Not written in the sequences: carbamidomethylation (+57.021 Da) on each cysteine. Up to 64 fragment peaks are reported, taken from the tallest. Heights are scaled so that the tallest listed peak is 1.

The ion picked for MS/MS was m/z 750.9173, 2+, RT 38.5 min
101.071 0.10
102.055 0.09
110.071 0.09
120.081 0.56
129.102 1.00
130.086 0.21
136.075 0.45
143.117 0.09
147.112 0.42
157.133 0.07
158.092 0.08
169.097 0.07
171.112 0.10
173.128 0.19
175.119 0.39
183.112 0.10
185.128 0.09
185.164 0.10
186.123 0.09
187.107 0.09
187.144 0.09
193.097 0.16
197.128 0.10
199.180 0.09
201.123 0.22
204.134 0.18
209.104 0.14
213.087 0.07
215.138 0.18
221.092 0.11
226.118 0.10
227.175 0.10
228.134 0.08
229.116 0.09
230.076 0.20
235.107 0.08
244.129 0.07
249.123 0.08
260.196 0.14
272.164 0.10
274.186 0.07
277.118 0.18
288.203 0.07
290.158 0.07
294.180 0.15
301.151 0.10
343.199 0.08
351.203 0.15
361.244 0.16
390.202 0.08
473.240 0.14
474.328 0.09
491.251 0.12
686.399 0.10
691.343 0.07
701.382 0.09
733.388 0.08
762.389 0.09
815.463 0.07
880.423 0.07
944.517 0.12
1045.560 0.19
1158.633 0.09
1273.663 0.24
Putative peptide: VKDLTEDELVALR - 0.99
PTMs: none; Calculated monoisotopic mass: 1499.8195 Da; Precursor error: +0.3 ppm; Backbone bonds with an ion: 7 of 12; Precursor neutral mass: 1499.820 Da; Residues the ladder does not order: T5-E6, D7-A11
Peaks accounted for: imm. E (102.055) | y1-NH3 (158.092) | y1 (175.119) | y2 (288.203) | b3 (343.199) | y12^2+ (701.382) | y7 (815.463) | y9 (1045.560) | y10 (1158.633) | y11 (1273.663)

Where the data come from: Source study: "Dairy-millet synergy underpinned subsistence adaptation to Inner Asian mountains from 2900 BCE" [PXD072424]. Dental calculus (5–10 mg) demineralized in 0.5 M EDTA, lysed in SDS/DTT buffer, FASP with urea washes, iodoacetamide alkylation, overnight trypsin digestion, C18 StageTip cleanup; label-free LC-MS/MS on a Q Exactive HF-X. Sample details: organism: Homo sapiens; material: dental calculus; extract: EDTA demineralization, FASP tryptic digest. For digestion, trypsin was used.